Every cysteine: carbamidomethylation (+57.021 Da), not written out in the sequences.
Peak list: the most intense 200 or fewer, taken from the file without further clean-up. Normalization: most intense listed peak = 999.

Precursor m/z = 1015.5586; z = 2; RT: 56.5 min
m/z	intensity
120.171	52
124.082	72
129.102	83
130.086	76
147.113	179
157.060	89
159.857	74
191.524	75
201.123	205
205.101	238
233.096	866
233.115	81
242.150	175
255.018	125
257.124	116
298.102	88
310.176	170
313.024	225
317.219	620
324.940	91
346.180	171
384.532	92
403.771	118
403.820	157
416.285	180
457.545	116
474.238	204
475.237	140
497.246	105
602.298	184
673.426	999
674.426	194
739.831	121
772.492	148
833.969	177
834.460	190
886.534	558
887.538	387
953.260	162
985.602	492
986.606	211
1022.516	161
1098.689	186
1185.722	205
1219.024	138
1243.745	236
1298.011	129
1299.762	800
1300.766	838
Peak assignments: 129.102 is y1-H2O, 130.086 is y1-NH3, 147.113 is y1, 201.123 is SI internal, 205.101 is a2, 233.096 is b2, 242.150 is IQ internal, 257.124 is QQ internal, 317.219 is y3, 346.180 is b3, 416.285 is y4, 474.238 is b4, 602.298 is b5, 673.426 is y7, 674.426 is y7+i, 772.492 is y8, 886.534 is y9, 887.538 is y9+i, 985.602 is y10, 986.606 is y10+i, 1098.689 is y11, 1185.722 is y12, 1299.762 is y14, 1300.766 is y14+i
Top candidate: TMIQQQGGSIVNVGSIVGLK picked at isotope +1
Posterior probability: 90%
Modifications: none
Source protein: 3-oxoacyl-[acyl-carrier-protein] reductase (CBR4, Q8N4T8)
Organism: Homo sapiens
Residues whose order the peaks leave open: T1-M2, G14-I16, G18-L19

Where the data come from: The sample comes from Homo sapiens. Protease used: trypsin. The technique used to fragment the peptides was HCD.